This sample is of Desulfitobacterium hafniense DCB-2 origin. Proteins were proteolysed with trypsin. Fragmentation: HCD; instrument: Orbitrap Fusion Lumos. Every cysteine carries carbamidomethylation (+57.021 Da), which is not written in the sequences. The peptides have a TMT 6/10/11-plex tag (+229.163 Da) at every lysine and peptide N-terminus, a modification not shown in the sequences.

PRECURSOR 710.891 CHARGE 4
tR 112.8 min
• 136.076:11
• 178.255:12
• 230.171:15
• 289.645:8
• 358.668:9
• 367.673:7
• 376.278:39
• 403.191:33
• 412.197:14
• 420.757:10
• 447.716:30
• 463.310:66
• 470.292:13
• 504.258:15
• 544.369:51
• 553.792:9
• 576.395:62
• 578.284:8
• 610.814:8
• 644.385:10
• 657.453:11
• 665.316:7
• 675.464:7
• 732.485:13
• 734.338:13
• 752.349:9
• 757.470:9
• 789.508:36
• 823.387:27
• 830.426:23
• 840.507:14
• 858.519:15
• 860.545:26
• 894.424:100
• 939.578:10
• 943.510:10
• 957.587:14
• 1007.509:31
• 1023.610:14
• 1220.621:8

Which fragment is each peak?
| m/z | ion |
|---|---|
| 894.424 | b8 |
| 463.310 | y2 |
| 576.395 | y3 |
| 376.278 | y1 |
| 789.508 | y6 |
| 1007.509 | b9 |
| 823.387 | b7 |
| 860.545 | y7 |
| 830.426 | b8-64 |
| 230.171 | whole tag |
| 1023.610 | y8 |
| 732.485 | y5 |
| 734.338 | b6-18 |
| 657.453 | y4-18 |
| 136.076 | immonium Y |
| 943.510 | b9-64 |
| 752.349 | b6 |
| 1220.621 | b12 |
| 578.284 | b4 |
| 665.316 | b5 |
| 675.464 | y4 |

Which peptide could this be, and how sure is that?
GM[Oxidation]GSSSAAIVGGLVAANEYAGGVLSK (very high)
Likely co-fragmented peptide: VVSEITVFGGTGVIPAK [z=3] - y3 544.369, b4 644.385, b5 757.470, b6 858.519, b7 957.587